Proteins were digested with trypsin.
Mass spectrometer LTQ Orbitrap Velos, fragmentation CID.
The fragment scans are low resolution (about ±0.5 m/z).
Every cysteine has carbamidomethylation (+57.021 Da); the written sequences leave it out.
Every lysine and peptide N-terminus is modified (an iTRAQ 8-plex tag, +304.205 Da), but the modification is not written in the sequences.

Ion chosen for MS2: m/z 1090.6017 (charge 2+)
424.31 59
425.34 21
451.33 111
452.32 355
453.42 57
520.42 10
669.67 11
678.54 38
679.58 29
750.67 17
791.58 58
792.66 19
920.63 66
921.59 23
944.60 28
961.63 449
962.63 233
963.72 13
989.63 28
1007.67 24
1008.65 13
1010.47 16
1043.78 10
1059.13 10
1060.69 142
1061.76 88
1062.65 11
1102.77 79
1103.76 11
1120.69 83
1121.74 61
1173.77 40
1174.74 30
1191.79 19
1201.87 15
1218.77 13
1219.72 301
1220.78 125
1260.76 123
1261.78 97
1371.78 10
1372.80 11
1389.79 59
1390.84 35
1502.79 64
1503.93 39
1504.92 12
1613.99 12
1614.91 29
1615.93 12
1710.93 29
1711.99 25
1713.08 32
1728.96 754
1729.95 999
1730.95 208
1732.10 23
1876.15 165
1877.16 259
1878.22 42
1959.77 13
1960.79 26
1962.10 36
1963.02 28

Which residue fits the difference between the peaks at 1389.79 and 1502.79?
A difference of 113.00 is observed; it matches leucine or isoleucine (L/I), residue mass 113.08.

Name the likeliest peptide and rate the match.
FPELESLVPNALDYIR
Confidence in the match: near certain, 99%

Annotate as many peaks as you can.
424.31 is a1, 451.33 is y3, 452.32 is b1, 453.42 is b1 isotope, 678.54 is b3, 791.58 is b4, 792.66 is b4 isotope, 920.63 is b5, 921.59 is b5 isotope, 944.60 is y8-NH3, 961.63 is y8, 962.63 is y8 isotope, 989.63 is b6-H2O, 1007.67 is b6, 1008.65 is b6 isotope, 1060.69 is y9, 1061.76 is y9 isotope, 1102.77 is b7-H2O, 1103.76 is b7-H2O isotope, 1120.69 is b7, 1121.74 is b7 isotope, 1173.77 is y10, 1174.74 is y10 isotope, 1219.72 is b8, 1220.78 is b8 isotope, 1260.76 is y11, 1261.78 is y11 isotope, 1371.78 is y12-H2O, 1389.79 is y12, 1390.84 is y12 isotope, 1502.79 is y13, 1503.93 is y13 isotope, 1710.93 is y15-H2O, 1713.08 is b13-NH3, 1728.96 is y15, 1729.95 is b13, 1730.95 is b13 isotope, 1876.15 is b14-NH3